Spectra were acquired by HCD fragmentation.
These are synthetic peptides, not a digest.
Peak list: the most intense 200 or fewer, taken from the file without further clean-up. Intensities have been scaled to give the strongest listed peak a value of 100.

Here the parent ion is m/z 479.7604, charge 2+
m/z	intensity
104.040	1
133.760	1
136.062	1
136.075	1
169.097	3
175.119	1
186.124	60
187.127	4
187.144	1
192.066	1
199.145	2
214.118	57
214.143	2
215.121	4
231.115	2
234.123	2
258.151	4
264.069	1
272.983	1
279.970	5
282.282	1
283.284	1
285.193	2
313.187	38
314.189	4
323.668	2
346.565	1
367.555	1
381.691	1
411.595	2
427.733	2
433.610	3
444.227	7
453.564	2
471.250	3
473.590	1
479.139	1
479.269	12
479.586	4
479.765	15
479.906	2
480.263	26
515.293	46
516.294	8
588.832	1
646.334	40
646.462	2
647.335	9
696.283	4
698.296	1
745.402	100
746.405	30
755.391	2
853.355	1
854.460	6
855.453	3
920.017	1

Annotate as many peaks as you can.
175.119 y1, 515.293 y5, 258.151 y5++, 646.334 y6, 323.668 y6++, 745.402 y7, 214.118 b2, 313.187 b3, 444.227 b4, 186.124 a2, 285.193 a3, 471.250 p-NH3++, 199.145 int VV, 231.115 int VM, 187.127 a2 iso1, 215.121 b2 iso1, 314.189 b3 iso1, 516.294 y5 iso1, 647.335 y6 iso1, 746.405 y7 iso1

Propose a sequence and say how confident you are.
NVVMPGSVR, 95%

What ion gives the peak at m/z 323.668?
m/z 323.668 represents y6++, namely the last 6 residues (MPGSVR), charge 2+.